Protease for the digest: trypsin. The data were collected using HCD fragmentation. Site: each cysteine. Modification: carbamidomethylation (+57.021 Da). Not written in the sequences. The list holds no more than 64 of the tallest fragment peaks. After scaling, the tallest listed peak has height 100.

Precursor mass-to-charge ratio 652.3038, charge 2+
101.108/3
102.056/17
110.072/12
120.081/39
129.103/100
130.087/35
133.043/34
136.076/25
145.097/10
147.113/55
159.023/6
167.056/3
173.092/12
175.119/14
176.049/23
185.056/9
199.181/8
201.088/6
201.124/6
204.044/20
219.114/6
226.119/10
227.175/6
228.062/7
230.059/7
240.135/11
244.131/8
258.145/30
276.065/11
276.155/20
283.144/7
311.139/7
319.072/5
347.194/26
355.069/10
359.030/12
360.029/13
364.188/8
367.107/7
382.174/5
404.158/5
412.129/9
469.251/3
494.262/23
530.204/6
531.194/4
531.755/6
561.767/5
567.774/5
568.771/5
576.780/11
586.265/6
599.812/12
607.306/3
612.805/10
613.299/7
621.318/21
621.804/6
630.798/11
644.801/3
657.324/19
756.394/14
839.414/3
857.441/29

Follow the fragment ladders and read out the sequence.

The precursor sits at m/z 652.3038 with charge 2+, so the neutral mass is 1302.593 Da.

We read the y series from the C-terminus, starting from water plus a proton (19.018):
y1 147.113: +128.095 = K
y2 276.155: +129.042 = E
y3 347.194: +71.039 = A
y4 494.262: +147.068 = F
y5 657.324: +163.062 = Y
y6 756.394: +99.070 = V
y7 857.441: +101.047 = T
Final y -> MH+: 446.16 = a gap of unknown composition

With a proton (1.007) as the starting point, the b ladder from the N-terminus reads:
b1 204.044: +203.037 = C(+57.02) with the terminal +43.01
b2 319.072: +115.028 = D

Joining the ladders at b 319.072 and y 857.441: 128.09 = K

The spectrum is assigned to [+43.0058]-CDKTVYFAEK, calculated mass 1302.591 Da.

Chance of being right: 99%
Labelled peaks: 129.10: y1-18, 147.11: y1, 120.08: imm. F, 130.09: y1-17, 133.04: imm. C(cam), 258.15: y2-18, 857.44: y7, 347.19: y3, 136.08: imm. Y, 176.05: a1, 494.26: y4, 276.16: y2, 204.04: b1, 657.32: y5, 102.06: imm. E, 756.39: y6, 173.09: internal AE-28, 364.19: internal TVY, 244.13: internal DK, 283.14: internal YF-28, 311.14: internal YF, 201.09: internal AE, 219.11: internal FA, 201.12: internal TV, 530.20: b4-18, 382.17: internal YFA, 319.07: b2, 101.11: imm. K